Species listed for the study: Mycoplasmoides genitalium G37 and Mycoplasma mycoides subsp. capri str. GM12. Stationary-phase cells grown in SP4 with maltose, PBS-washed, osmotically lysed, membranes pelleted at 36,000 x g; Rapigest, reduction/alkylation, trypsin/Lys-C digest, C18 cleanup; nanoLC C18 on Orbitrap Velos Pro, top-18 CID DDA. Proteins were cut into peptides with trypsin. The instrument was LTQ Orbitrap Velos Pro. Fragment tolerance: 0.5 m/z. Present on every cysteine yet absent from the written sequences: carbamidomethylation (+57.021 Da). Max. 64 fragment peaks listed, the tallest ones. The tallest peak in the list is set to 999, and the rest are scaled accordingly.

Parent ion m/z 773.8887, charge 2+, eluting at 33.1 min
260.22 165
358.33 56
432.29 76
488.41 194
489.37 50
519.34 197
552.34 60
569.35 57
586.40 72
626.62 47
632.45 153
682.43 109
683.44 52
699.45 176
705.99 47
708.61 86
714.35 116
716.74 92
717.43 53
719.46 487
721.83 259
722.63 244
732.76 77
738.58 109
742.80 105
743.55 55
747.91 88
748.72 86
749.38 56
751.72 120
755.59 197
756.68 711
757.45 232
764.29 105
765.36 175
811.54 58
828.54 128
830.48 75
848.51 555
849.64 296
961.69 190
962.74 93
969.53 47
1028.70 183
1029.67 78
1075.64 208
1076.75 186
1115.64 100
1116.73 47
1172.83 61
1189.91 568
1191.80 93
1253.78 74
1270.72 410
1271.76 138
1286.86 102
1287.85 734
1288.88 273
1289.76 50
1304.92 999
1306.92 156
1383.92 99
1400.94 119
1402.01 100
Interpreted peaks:
1304.92 y(12)
1287.85 b(12)
1189.91 y(11)
848.51 y(8)
719.46 y(7)
1270.72 b(12)-NH3
849.64 y(8) 13C
1288.88 b(12) 13C
1075.64 y(10)
519.34 y(5)
961.69 y(9)
1028.70 b(9)
699.45 b(6)
260.22 y(2)
632.45 y(6)
1271.76 b(12)-NH3 13C
828.54 b(7)
682.43 b(6)-NH3
1115.64 b(10)
962.74 y(9) 13C
1029.67 b(9) 13C
432.29 y(4)
830.48 y(8)-H2O
586.40 b(5)
811.54 b(7)-NH3
569.35 b(5)-NH3
683.44 b(6)-NH3 13C
1116.73 b(10) 13C
Best match: NKDNNIESLSGDLK (confidence 0.99)
Formula: C63H107N19O26
Observed mass: 1545.763 Da
Order not shown by the fragments: N1-K2, G11-D12, L13-K14